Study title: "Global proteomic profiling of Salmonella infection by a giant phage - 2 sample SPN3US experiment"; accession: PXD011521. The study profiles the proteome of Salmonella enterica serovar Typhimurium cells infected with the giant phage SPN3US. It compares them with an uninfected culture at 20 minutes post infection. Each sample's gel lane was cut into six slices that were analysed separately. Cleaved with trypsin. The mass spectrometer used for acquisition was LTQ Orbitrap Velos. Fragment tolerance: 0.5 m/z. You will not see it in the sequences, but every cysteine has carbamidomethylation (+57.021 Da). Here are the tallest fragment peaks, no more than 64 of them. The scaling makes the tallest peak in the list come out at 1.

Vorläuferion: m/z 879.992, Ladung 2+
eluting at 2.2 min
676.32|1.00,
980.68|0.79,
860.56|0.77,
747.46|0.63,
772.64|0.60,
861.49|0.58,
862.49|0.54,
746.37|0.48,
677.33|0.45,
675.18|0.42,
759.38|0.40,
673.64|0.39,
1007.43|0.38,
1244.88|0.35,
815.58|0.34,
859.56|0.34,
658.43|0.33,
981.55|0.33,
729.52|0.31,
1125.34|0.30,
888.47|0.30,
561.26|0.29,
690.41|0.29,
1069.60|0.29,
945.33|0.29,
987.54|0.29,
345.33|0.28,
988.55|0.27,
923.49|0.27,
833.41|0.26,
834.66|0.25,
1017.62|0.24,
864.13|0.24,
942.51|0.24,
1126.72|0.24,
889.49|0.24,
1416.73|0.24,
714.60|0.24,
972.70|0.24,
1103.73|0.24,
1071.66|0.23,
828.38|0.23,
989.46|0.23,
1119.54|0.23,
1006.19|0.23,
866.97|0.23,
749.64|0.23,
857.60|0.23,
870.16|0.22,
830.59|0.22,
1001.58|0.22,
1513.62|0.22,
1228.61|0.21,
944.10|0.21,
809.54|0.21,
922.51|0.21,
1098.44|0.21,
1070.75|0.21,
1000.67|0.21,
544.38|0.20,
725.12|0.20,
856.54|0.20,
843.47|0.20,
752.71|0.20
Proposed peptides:
1) (ac)-LFEVEVEVVNTLVVK (25%)
2) other (75%)
Measured neutral mass: 1757.969 Da
Peaks accounted for: 772.64 (y7), 759.38 (b6), 673.64 (y6), 888.47 (b7), 987.54 (b8), 345.33 (y3), 1228.61 (y11), 1000.67 (y9)